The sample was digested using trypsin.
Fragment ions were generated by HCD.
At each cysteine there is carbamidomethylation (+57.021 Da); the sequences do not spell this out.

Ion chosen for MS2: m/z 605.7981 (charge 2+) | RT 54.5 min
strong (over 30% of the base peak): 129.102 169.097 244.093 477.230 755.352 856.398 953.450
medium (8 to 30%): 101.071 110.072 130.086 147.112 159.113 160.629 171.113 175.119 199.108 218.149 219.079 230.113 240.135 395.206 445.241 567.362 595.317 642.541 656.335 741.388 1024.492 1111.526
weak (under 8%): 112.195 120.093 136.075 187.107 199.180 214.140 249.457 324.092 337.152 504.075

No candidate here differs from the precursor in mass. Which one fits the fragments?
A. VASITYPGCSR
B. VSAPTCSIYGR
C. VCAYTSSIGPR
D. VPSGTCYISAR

VSAPTCSIYGR, listed as B.

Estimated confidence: 99%
Identified fragments: 175.119 (y1 +R) | 395.206 (y3 +YG) | 595.317 (y5 +SI) | 755.352 (y6 +C) | 856.398 (y7 +T) | 953.450 (y8 +P) | 477.230 (y8^2) | 1024.492 (y9 +A) | 1111.526 (y10 +S) | 187.107 (b2 +VS) | 169.097 (b2-H2O) | 240.135 (b3-H2O) | 159.113 (a2) | 171.113 (internal PT-CO) | 199.108 (internal PT) | 136.075 (imm. Y)